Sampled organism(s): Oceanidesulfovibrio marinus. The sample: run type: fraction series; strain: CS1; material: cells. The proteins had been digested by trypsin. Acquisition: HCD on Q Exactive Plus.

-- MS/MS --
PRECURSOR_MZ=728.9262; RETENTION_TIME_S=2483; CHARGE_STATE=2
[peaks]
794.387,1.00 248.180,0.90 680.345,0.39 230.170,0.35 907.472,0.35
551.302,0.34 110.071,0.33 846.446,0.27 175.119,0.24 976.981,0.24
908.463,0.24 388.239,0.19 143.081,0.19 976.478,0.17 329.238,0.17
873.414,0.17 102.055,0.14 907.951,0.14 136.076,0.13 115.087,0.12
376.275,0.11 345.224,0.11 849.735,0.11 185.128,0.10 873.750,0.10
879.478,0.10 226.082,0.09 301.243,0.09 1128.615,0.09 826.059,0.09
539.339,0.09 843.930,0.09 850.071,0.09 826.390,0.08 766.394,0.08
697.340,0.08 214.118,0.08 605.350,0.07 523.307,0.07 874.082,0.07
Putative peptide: (tmt)-VFEAEIYK(tmt)
Estimated confidence: probable, 90%
Precursor error: -0.0 ppm
Bonds covered: 4 of 7
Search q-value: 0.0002
Observed mass: 1455.838 Da
Order taken from the database: F2-E3, A4-I6
Fragment ions: imm(E) = 102.055 | imm(Y) = 136.076 | cleaved tag = 230.170 | a1 = 301.243 | b1 = 329.238 | y1 = 376.275 | y2 = 539.339 | b3 = 605.350 | y7 = 1128.615